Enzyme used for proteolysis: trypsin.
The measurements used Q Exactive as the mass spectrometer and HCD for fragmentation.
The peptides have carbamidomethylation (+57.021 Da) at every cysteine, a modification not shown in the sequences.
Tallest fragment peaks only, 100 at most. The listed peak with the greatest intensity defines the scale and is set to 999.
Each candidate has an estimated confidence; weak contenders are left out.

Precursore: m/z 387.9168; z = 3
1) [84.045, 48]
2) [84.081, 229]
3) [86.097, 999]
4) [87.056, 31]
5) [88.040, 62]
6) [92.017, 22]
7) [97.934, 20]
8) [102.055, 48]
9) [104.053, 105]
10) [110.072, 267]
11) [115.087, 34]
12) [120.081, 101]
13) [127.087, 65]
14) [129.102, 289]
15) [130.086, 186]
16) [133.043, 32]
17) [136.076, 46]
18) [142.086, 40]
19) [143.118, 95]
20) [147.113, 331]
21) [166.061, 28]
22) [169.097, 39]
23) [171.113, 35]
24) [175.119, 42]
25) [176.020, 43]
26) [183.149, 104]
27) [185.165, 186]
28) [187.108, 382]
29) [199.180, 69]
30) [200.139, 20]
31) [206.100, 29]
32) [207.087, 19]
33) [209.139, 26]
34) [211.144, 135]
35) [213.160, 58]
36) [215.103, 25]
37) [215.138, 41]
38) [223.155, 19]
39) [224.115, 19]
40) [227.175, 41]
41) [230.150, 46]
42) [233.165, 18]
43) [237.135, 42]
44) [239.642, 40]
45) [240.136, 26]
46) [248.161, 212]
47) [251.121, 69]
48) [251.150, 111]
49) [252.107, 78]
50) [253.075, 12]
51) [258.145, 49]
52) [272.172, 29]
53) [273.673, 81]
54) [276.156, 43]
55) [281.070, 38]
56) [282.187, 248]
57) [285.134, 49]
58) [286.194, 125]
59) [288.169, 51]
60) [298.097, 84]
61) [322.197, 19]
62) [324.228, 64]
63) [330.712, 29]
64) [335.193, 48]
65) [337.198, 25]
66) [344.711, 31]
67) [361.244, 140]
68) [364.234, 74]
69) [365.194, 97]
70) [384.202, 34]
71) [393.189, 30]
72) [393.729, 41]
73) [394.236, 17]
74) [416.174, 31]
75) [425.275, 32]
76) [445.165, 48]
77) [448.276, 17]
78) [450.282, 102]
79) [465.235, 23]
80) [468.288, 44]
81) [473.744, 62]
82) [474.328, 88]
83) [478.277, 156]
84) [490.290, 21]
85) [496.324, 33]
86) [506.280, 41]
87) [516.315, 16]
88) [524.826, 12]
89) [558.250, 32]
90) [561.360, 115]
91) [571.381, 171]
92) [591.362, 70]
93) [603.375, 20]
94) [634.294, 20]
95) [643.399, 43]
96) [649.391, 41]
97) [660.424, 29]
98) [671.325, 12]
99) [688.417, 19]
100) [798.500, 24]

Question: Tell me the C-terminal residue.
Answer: That is lysine (K).

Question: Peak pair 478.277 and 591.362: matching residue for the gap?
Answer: The peaks are 113.085 apart, matching leucine or isoleucine (L/I) with residue mass 113.084.

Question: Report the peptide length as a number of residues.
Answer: Residue count: 10.

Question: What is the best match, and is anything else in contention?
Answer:
- ILHNIPLLTK (confidence 99%)

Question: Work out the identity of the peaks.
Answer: Imm-K-NH3 (84.08) | Imm-L/I (86.10) | Imm-N (87.06) | Imm-H (110.07) | y1-H2O (129.10) | y1-NH3 (130.09) | y1 (147.11) | int IP-CO (183.15) | a2 (199.18) | int IP (211.14) | int LT (215.14) | int LH-CO (223.16) | int HN-CO (224.12) | b2 (227.18) | y2-H2O (230.15) | b4++ (239.64) | y2 (248.16) | int LH (251.15) | int HN (252.11) | y5++ (286.19) | int IPL (324.23) | b6++ (344.71) | y3 (361.24) | b3 (364.23) | int LHN (365.19) | int PLLT (425.28) | a4 (450.28) | y8++ (468.29) | y4 (474.33) | b4 (478.28) | y9-NH3++ (516.32) | y9++ (524.83) | y5 (571.38) | b5 (591.36) | a6 (660.42) | b6 (688.42)